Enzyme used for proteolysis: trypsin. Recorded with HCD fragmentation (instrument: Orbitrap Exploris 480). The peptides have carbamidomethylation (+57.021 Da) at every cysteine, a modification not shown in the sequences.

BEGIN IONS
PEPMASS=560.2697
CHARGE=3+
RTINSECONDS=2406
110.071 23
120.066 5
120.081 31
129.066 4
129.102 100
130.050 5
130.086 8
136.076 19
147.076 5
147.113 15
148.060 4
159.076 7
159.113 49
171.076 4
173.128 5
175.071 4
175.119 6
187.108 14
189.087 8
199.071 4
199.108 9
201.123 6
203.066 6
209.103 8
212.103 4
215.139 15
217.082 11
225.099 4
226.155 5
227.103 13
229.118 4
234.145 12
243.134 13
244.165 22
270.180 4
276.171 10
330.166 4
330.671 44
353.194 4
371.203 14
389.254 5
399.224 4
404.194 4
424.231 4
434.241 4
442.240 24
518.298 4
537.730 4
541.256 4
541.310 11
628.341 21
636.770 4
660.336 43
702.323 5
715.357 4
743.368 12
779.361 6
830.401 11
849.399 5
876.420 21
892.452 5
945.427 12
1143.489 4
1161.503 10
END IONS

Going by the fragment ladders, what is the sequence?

The neutral mass of the precursor (m/z 560.2697, 3+) is 1677.787 Da.

Here is the y series, read from the C-terminus and starting from water plus a proton (19.018):
y1 147.113: +128.095 = K
y2 234.145: +87.032 = S
y3 371.203: +137.058 = H
y4 442.240: +71.037 = A
y5 541.310: +99.070 = V
y6 628.341: +87.031 = S
y7 743.368: +115.027 = D
y8 830.401: +87.033 = S
y9 945.427: +115.026 = D
y11 1161.503: +216.076 = a gap that may be D + T, or E + S (this step gives no order)
What remains between the final y ion and the whole peptide (MH+)? 517.29 = residues left unassigned

b series, read from the N-terminus, starting from a proton (1.007):
b2 276.171: +275.164 = a gap that may be F + K (this step gives no order)
b3 389.254: +113.083 = L/I
b4 518.298: +129.044 = E
b? 849.399: +331.101 = residues left unassigned

From these steps alone: {275.164}LE{216.076}DSDSVAHSK. L is written for L/I.

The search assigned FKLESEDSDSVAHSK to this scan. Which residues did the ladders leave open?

Gap 275.164 -> FK (275.163)
Gap 216.076 -> SE (216.075)
Its calculated mass is 1677.785 Da, and the precursor gives 1677.787.

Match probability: 99%
Marked peaks:
ion	m/z
imm. H	110.071
imm. F	120.081
y1-H2O	129.102
y1-NH3	130.086
y1	147.113
y2	234.145
b2	276.171
int. LES	330.166
y3-H2O	353.194
y3	371.203
b3	389.254
y4-H2O	424.231
y4	442.240
b4	518.298
y5	541.310
y6	628.341
y12-H2O(2+)	636.770
y13(2+)	702.323
y7	743.368
y8	830.401
b7	849.399
y9	945.427
y11-H2O	1143.489
y11	1161.503